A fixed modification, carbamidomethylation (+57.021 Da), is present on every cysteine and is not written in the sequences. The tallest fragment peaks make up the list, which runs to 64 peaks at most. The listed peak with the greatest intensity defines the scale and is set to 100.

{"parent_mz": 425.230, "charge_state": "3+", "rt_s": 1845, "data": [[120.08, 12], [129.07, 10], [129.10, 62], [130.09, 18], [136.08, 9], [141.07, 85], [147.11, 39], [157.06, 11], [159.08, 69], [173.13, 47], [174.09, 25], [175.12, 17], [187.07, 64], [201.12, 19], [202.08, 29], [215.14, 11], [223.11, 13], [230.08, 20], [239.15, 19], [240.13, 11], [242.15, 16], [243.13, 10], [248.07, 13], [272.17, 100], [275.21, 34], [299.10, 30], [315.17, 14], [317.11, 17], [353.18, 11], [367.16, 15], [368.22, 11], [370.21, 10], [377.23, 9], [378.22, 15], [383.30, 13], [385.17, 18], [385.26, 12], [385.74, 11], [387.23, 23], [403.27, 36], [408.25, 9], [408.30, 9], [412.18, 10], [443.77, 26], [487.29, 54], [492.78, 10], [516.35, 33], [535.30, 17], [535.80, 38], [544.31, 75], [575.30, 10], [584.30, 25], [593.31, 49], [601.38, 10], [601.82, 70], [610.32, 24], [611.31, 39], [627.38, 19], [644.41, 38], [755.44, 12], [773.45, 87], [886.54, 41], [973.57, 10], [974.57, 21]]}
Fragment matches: 147.11 [y1+ +K] | 275.21 [y2+ +K] | 403.27 [y3+ +Q] | 516.35 [y4+ +I] | 644.41 [y5+ +Q] | 773.45 [y6+ +E] | 387.23 [y6++] | 886.54 [y7+ +L] | 443.77 [y7++] | 973.57 [y8+ +S] | 487.29 [y8++] | 544.31 [y9++ +N] | 601.82 [y10++ +D] | 187.07 [b2+ +AD] | 129.10 [y1-H2O+] | 130.09 [y1-NH3+] | 385.26 [y3-H2O+] | 627.38 [y5-NH3+] | 755.44 [y6-H2O+] | 378.22 [y6-H2O++] | 535.30 [y9-H2O++] | 535.80 [y9-NH3++] | 593.31 [y10-NH3++] | 159.08 [a2+] | 173.13 [internal-SL-CO] | 174.09 [internal-NS-CO] | 201.12 [internal-SL] | 202.08 [internal-NS] | 215.14 [internal-LE-CO] | 230.08 [internal-DN] | 242.15 [internal-QI] | 243.13 [internal-LE] | 299.10 [internal-DNS-H2O] | 315.17 [internal-NSL] | 317.11 [internal-DNS] | 370.21 [internal-QIQ]
Suggested sequence: ADNSLEQIQKK
Confidence: 0.99
Alternatives: none close
Bond coverage: 10 of 10; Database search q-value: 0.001; Observed mass: 1272.668 Da; Termini: one end was not made by the enzyme; Stretches of unproven order: none

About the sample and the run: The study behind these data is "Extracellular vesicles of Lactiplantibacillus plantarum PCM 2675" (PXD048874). Sample details: organism: Lactiplantibacillus plantarum; strain: PCM 2675; material: extracellular vesicles; medium: MRS agar. Digestion of the proteins employed trypsin. The instrument in this experiment was Q Exactive HF.